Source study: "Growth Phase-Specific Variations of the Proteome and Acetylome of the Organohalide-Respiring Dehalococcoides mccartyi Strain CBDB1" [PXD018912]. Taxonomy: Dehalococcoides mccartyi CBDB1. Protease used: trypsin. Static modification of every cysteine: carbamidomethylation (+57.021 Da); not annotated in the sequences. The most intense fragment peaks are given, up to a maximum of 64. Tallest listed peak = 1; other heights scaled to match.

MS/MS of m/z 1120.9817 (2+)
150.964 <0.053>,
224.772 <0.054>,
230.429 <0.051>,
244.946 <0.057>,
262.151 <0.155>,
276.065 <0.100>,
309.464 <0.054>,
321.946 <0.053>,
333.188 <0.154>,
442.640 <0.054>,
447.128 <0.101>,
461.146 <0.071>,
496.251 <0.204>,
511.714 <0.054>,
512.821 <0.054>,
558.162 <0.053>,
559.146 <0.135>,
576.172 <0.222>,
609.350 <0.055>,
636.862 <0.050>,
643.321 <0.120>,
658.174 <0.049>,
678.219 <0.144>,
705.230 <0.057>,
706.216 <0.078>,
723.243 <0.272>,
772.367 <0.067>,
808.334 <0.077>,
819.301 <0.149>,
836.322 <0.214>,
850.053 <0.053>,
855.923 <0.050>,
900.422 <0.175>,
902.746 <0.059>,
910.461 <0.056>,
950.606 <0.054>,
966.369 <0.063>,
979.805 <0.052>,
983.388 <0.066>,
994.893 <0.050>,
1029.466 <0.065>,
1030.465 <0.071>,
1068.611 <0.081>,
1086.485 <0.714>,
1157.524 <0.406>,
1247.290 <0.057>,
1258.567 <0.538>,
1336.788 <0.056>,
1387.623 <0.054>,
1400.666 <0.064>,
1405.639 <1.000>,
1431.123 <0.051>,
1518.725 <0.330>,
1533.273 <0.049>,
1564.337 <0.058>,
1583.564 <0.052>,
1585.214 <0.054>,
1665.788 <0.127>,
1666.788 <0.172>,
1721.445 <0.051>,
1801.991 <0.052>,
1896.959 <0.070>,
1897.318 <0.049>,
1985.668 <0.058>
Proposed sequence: DCGNEFIFTAGEQEFYASR - 0.99
Calculated monoisotopic mass: 2239.9480 Da
Intensity explained: 75%
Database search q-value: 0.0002
From protein: Zinc-binding protein (cbdbB12, A0A916KLV4)
Precursor neutral mass: 2239.949 Da
Stretches of unproven order: D1-C2, G3-N4, S18-R19
Annotation: y2 at 262.151 | b2 at 276.065 | y3 at 333.188 | b4 at 447.128 | int CGNE at 461.146 | y4 at 496.251 | b5-H2O at 558.162 | b5-NH3 at 559.146 | b5 at 576.172 | y5 at 643.321 | b6-H2O at 705.230 | b6-NH3 at 706.216 | b6 at 723.243 | y6 at 772.367 | a7 at 808.334 | b7-NH3 at 819.301 | b7 at 836.322 | y7 at 900.422 | b8-NH3 at 966.369 | b8 at 983.388 | y8 at 1029.466 | y8 iso1 at 1030.465 | y9 at 1086.485 | y10 at 1157.524 | y11 at 1258.567 | y12-H2O at 1387.623 | y12 at 1405.639 | y13 at 1518.725 | y14 at 1665.788 | y14 iso1 at 1666.788